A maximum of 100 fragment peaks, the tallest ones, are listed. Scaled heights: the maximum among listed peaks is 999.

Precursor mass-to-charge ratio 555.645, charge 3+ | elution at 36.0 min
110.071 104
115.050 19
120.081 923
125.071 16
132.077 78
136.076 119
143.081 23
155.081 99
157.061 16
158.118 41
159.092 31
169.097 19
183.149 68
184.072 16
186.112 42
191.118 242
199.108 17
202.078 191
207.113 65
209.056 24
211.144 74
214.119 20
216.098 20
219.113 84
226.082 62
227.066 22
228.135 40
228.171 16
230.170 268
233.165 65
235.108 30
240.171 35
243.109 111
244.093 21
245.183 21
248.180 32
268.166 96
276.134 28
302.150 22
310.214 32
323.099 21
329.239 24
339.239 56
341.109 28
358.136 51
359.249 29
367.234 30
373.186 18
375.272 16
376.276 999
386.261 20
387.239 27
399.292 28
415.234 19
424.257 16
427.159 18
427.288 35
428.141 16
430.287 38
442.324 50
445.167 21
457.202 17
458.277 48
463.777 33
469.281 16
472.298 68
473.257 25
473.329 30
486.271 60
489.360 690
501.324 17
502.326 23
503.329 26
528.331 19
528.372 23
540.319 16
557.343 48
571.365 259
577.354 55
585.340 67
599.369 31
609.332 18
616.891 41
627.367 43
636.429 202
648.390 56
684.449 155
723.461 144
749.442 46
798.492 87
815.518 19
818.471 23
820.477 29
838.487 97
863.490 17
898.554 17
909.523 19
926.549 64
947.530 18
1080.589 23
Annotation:
Imm-F 120.081
internal GP 155.081
internal PL-CO 183.149
a2 191.118
internal SF-CO 207.113
internal PL 211.144
internal VN 214.119
internal QD-CO 216.098
b2 219.113
whole tag 230.170
internal SF 235.108
internal NQ 243.109
internal QD 244.093
y2(2+) 245.183
internal GPL 268.166
b3 276.134
internal FGP 302.150
internal PLV 310.214
internal NQD 358.136
y1-NH3 359.249
internal GPLV 367.234
b4 373.186
y1 376.276
internal FGPL 415.234
internal PLVN 424.257
internal NQDS 445.167
internal VNQD 457.202
a5 458.277
b5 486.271
y2 489.360
a6 557.343
b6 585.340
y3 636.429
y4 723.461
y5-H2O 820.477
y5 838.487
y7 1080.589
Match: AFGPLVNQDSFIK(+229.16) (confident)
Modifications: a TMT 6/10/11-plex tag on K13
Molecular formula: C75[13C]4H122N17[15N]O21
Monoisotopic mass: 1663.9136 Da
Backbone bonds with an ion: 10 of 12
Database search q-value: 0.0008

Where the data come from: Organism: Chryseobacterium sp. P567. Experimental condition: strain: WX1; material: cells; time: 24 h; medium: doxycycline degradation medium. Digestion enzyme: trypsin. For these measurements the instrument was Orbitrap Exploris 480 and fragmentation was done by HCD.